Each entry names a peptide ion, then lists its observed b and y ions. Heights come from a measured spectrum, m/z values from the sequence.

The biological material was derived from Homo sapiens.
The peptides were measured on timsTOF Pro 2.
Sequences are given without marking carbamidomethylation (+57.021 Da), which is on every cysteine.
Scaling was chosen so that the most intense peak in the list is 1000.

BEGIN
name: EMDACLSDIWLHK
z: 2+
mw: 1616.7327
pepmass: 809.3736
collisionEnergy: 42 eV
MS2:
[284.172]=1000 y2;
[376.117]=591 b3;
[397.256]=610 y3;
[447.154]=408 b4;
[583.335]=799 y4;
[607.185]=976 b5;
[696.419]=293 y5;
[807.301]=305 b7;
[811.446]=896 y6;
[898.478]=750 y7;
[922.328]=524 b8;
[1011.562]=909 y8;
[1171.593]=232 y9;
[1242.630]=506 y10;
[1357.657]=244 y11
END

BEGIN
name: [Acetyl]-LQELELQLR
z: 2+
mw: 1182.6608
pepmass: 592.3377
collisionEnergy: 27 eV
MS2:
[284.160]=454 b2;
[288.203]=493 y2;
[416.262]=543 y3;
[526.287]=375 b4;
[529.346]=1000 y4;
[655.330]=338 b5;
[658.388]=839 y5;
[768.414]=567 b6;
[896.472]=269 b7;
[900.515]=224 y7;
[1009.556]=401 b8
END

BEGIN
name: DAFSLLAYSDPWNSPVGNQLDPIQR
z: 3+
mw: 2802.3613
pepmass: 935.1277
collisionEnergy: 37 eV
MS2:
[334.140]=324 b3;
[421.172]=443 b4;
[492.267]=443 y8²⁺;
[513.314]=597 y4;
[534.256]=443 b5;
[618.838]=645 y11²⁺;
[628.341]=399 y5;
[647.340]=456 b6;
[662.354]=688 y12²⁺;
[718.377]=338 b7;
[719.376]=509 y13²⁺;
[741.425]=272 y6;
[860.942]=496 y15²⁺;
[881.440]=211 b8;
[961.971]=509 y17²⁺;
[968.472]=171 b9;
[1040.548]=298 y9;
[1079.022]=44 y19²⁺;
[1135.564]=1000 y20²⁺;
[1139.617]=434 y10;
[1180.552]=241 b11
END

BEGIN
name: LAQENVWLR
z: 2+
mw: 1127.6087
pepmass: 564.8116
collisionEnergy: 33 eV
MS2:
[474.282]=946 y3;
[655.341]=53 b6;
[687.394]=674 y5;
[816.436]=572 y6;
[841.420]=1000 b7;
[944.495]=401 y7;
[954.504]=251 b8;
[1015.532]=438 y8
END

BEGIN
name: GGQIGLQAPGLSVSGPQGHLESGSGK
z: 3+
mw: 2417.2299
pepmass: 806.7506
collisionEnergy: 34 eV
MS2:
[243.109]=377 b3;
[356.193]=250 b4;
[413.214]=307 b5;
[435.220]=278 y5;
[436.217]=120 y9²⁺;
[526.298]=311 b6;
[564.262]=21 y6;
[577.283]=209 y12²⁺;
[620.799]=411 y13²⁺;
[654.357]=263 b7;
[670.334]=183 y14²⁺;
[677.346]=152 y7;
[713.850]=242 y15²⁺;
[725.394]=472 b8;
[798.902]=139 y17²⁺;
[814.405]=99 y8;
[822.447]=145 b9;
[847.429]=1000 y18²⁺;
[871.427]=267 y9;
[871.453]=116 b19²⁺;
[879.468]=152 b10;
[882.947]=825 y19²⁺;
[946.977]=251 y20²⁺;
[992.552]=168 b11;
[999.485]=120 y10;
[1003.519]=130 y21²⁺;
[1032.029]=768 y22²⁺;
[1079.584]=162 b12;
[1088.572]=309 y23²⁺;
[1096.538]=154 y11;
[1136.569]=103 b25²⁺;
[1153.560]=162 y12;
[1240.592]=93 y13;
[1265.685]=143 b14;
[1339.660]=91 y14;
[1426.692]=143 y15;
[1596.798]=116 y17
END

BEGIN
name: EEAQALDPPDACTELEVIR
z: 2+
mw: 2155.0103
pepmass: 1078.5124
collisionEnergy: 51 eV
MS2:
[387.271]=885 y3;
[458.188]=974 b4;
[529.225]=1000 b5;
[757.336]=938 b7;
[1399.689]=372 y12
END

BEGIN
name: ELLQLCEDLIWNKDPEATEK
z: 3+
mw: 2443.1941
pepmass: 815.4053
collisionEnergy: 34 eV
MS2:
[356.218]=632 b3;
[448.240]=697 y4;
[484.277]=492 b4;
[597.361]=1000 b5;
[609.293]=108 y10²⁺;
[665.836]=973 y11²⁺;
[674.336]=59 y6;
[722.378]=719 y12²⁺;
[789.362]=324 y7;
[844.412]=573 y14²⁺;
[924.428]=670 y15²⁺;
[980.970]=919 y16²⁺;
[1031.500]=346 y9;
[1044.999]=519 y17²⁺;
[1101.541]=503 y18²⁺;
[1149.552]=54 b19²⁺;
[1217.580]=589 y10
END

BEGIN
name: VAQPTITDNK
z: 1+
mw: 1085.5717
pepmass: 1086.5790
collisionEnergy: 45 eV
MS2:
[477.230]=847 y4;
[610.356]=867 b6;
[711.404]=1000 b7;
[788.415]=867 y7;
[826.430]=500 b8
END

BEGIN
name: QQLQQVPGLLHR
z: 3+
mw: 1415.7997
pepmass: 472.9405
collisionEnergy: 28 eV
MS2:
[312.178]=89 y2;
[346.714]=122 y6²⁺;
[370.208]=129 b3;
[425.262]=106 y3;
[498.267]=274 b4;
[524.307]=83 y9²⁺;
[538.346]=62 y4;
[595.367]=264 y5;
[626.326]=46 b5;
[692.420]=1000 y6;
[725.394]=102 b6;
[791.489]=43 y7;
[919.547]=40 y8
END

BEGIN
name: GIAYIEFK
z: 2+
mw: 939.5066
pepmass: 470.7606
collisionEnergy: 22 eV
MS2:
[242.150]=11 b3;
[294.181]=25 y2;
[405.213]=65 b4;
[423.224]=51 y3;
[518.297]=26 b5;
[536.308]=194 y4;
[647.340]=49 b6;
[699.371]=181 y5;
[770.408]=1000 y6;
[883.492]=16 y7
END

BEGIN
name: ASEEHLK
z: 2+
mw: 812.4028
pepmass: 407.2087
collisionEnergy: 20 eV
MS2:
[397.256]=332 y3;
[526.298]=367 y4;
[554.221]=283 b5;
[655.341]=364 y5;
[667.305]=159 b6;
[742.373]=1000 y6
END

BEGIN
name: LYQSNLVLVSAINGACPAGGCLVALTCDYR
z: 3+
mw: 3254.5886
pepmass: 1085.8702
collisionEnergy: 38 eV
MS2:
[338.182]=247 y2;
[405.213]=544 b3;
[453.209]=394 y3;
[492.245]=304 b4;
[499.242]=316 y8²⁺;
[613.240]=357 y4;
[635.800]=362 y10²⁺;
[664.310]=297 y11²⁺;
[692.821]=327 y12²⁺;
[714.288]=516 y5;
[719.372]=302 b6;
[776.866]=786 y14²⁺;
[818.441]=781 b7;
[827.372]=237 y6;
[856.881]=1000 y15²⁺;
[892.400]=339 y16²⁺;
[898.409]=532 y7;
[920.911]=336 y17²⁺;
[931.525]=205 b8;
[977.932]=300 y18²⁺;
[997.477]=184 y8;
[1030.593]=375 b9;
[1034.474]=288 y19²⁺;
[1069.993]=336 y20²⁺;
[1110.561]=281 y9;
[1113.509]=117 y21²⁺;
[1117.625]=205 b10;
[1163.043]=260 y22²⁺;
[1188.662]=147 b11;
[1219.585]=228 y23²⁺;
[1270.592]=286 y10;
[1301.746]=270 b12;
[1327.613]=212 y11;
[1384.635]=226 y12;
[1415.789]=175 b13;
[1552.725]=115 y14
END